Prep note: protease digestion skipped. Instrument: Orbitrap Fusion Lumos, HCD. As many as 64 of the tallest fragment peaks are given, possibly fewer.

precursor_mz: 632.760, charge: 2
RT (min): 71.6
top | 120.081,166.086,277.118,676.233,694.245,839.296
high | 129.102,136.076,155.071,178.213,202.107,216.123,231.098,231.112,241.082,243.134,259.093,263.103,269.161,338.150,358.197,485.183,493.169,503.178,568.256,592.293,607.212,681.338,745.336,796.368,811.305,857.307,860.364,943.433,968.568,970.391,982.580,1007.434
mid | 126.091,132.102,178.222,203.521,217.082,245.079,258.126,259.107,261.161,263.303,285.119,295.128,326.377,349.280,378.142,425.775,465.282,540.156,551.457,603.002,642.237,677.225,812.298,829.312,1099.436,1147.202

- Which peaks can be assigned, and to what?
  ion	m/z
y1 +F	166.086
y2 +E	295.128
b3 +(pyro)-QHE	378.142
b4 +D	493.169
b5 +N	607.212
b6 +S	694.245
b7 +Y	857.307
b8 +I	970.391
b9 +E	1099.436
y2-H2O	277.118
b6-H2O	676.233
b7-H2O	839.296
a7	829.312
int. ED-CO	217.082
int. IE	243.134
int. ED	245.079
immonium F	120.081
immonium Y	136.076

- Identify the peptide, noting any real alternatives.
  * (pyro)-QHEDNSYIEF (98%)

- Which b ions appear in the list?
  b3, b4, b5, b6, b7, b8 and b9.